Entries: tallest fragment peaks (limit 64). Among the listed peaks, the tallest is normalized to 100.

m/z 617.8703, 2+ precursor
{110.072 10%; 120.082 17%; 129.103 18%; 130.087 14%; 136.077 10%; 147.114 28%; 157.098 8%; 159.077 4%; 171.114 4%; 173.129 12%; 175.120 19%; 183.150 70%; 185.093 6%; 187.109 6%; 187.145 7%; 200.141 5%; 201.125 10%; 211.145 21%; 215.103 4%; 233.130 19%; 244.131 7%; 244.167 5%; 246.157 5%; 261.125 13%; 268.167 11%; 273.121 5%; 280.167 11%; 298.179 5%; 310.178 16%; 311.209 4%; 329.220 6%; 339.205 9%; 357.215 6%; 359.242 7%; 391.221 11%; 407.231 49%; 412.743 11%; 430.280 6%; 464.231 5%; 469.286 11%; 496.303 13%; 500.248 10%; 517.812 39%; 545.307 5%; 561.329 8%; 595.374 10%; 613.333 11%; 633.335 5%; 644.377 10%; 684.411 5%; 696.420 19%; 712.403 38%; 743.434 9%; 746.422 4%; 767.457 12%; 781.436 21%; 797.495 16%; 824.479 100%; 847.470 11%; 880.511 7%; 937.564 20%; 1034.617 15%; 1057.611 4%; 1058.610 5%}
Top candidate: LSPIGATVHLAR
Certainty: 99%
Chemical formula: C55H95N17O15; Error: +5.4 ppm; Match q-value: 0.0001; From protein: Aminomethyltransferase (FOB64_001931, A0A8H6C2P2); Protein's organism: Candida albicans; Observed mass: 1233.726 Da
Peak labels:
ion	m/z
y(1) +R	175.120
y(2) +A	246.157
y(3) +L	359.242
y(4) +H	496.303
y(5) +V	595.374
y(6) +T	696.420
y(7) +A	767.457
y(8) +G	824.479
y(8)²⁺	412.743
y(9) +I	937.564
y(9)²⁺	469.286
y(10) +P	1034.617
y(10)²⁺	517.812
y(11)²⁺ +S	561.329
b(2) +LS	201.125
b(3) +P	298.179
b(3)-H2O	280.167
a(2)	173.129
internal PIG	268.167
internal PIGA	339.205
imm. H	110.072
Looks chimeric with: VGSLVHVDAALR [z=2] - b(2) 157.098, b(3) 244.131, b(4) 357.215, y(4) 430.280, y(5) 545.307, y(6) 644.377, y(7) 781.436, y(8) 880.511

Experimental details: Taxonomy: Candida albicans. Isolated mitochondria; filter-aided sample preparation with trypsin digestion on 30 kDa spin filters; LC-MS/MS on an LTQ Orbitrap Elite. Experimental condition: material: isolated mitochondria; extract: FASP trypsin digest. Digestion protease: trypsin. Instrument: LTQ Orbitrap Elite, HCD.